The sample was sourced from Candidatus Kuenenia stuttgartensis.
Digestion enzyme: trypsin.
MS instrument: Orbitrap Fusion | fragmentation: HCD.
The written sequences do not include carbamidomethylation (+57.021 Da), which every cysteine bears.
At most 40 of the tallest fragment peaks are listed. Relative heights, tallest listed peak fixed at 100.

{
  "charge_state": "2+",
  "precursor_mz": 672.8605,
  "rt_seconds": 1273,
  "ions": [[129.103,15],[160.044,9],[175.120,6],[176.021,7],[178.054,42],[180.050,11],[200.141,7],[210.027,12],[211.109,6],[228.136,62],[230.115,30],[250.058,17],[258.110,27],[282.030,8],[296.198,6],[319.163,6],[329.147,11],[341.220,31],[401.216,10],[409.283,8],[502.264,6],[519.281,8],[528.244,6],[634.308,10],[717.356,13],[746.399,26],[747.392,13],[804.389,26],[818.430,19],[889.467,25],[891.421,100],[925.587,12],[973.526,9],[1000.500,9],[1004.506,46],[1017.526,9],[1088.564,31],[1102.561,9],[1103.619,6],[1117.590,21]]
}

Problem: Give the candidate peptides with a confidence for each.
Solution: LNLLSSSQTPER (confidence 0.99)

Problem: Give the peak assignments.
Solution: 175.12 -> y1 | 200.14 -> a2 | 211.11 -> b2-NH3 | 228.14 -> b2 | 230.12 -> internal QT | 341.22 -> b3 | 401.22 -> y3 | 502.26 -> y4 | 717.36 -> y6 | 804.39 -> y7 | 891.42 -> y8 | 1004.51 -> y9 | 1117.59 -> y10

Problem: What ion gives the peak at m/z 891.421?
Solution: m/z 891.421 is due to y8, that is, the last 8 residues (SSSQTPER), charge 1+.

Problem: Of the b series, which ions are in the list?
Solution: b2 and b3.

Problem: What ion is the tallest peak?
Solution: Peak m/z 891.421 -> y8: the last 8 residues (SSSQTPER), charge 1+.

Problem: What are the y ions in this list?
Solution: y1, y3, y4, y6, y7, y8, y9 and y10.